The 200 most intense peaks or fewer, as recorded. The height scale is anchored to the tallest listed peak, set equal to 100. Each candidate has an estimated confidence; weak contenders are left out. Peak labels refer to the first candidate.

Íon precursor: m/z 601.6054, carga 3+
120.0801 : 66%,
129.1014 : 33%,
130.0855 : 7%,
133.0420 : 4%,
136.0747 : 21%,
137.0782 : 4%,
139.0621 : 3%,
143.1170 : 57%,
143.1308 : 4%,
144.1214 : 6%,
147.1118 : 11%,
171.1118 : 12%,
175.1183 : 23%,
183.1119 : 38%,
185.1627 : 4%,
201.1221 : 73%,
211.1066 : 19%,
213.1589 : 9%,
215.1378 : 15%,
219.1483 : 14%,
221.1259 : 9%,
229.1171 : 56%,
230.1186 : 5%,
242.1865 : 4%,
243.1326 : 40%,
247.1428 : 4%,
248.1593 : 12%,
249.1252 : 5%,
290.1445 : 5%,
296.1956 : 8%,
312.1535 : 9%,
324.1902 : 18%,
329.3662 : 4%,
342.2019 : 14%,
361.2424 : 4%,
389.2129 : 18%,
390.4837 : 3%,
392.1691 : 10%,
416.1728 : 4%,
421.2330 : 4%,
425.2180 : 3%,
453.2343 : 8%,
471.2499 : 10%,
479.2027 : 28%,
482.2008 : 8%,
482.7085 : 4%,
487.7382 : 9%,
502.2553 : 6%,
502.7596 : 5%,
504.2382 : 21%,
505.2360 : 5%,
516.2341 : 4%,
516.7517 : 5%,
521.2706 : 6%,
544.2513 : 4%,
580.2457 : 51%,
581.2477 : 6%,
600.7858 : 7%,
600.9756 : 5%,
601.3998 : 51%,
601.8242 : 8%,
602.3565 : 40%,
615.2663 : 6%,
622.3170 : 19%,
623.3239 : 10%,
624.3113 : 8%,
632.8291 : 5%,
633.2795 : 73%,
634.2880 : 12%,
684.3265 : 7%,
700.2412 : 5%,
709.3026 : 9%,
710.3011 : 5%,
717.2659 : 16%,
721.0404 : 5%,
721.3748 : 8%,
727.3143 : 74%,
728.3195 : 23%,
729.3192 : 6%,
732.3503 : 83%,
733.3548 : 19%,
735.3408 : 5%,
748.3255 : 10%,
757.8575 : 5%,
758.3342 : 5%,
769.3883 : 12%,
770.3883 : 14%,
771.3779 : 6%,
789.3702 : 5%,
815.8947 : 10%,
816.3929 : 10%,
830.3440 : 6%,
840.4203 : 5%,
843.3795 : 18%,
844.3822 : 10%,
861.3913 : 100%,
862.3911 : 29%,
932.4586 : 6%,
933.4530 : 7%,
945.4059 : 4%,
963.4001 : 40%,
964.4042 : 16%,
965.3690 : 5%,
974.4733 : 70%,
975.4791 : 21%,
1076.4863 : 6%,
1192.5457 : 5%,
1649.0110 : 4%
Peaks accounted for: 175.1183: y1 | 392.1691: y3 | 479.2027: y4 | 580.2457: y5 | 727.3143: y6 | 247.1428: b2 | 963.4001: b8 | 482.2008: b8^2 | 1076.4863: b9 | 709.3026: y6-18 | 416.1728: b7-17^2 | 219.1483: a2 | 120.0801: imm F | 133.0420: imm C(cam) | 581.2477: y5 iso1 | 710.3011: y6-18 iso1 | 728.3195: y6 iso1 | 729.3192: y6 iso2 | 964.4042: b8 iso1
Top candidate: FVKDDENDIFTSGC[Carbamidomethyl]R 99%
Elemental formula: C76H115N21O28S | Calculated monoisotopic mass: 1801.7941 Da | Precursor mass error: +0.1 ppm | Bonds covered: 7 of 14 | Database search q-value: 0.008 | Source protein: AUDH_Cupin domain-containing protein (CELE_F36D3.1, O45458) | Position in protein: 102-116 | Protein's organism: Caenorhabditis elegans | Order taken from the database: F1-V2, K3-D8, G13-C14

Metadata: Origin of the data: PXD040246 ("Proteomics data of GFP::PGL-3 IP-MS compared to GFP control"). Material from Caenorhabditis elegans was analysed. The sample: material: embryos; treatment: heat stress (26 °C); extract: GFP-Trap immunoprecipitation. The protein sample was treated with trypsin for digestion. The instrument in this experiment was Orbitrap Exploris 480; ions were fragmented by HCD.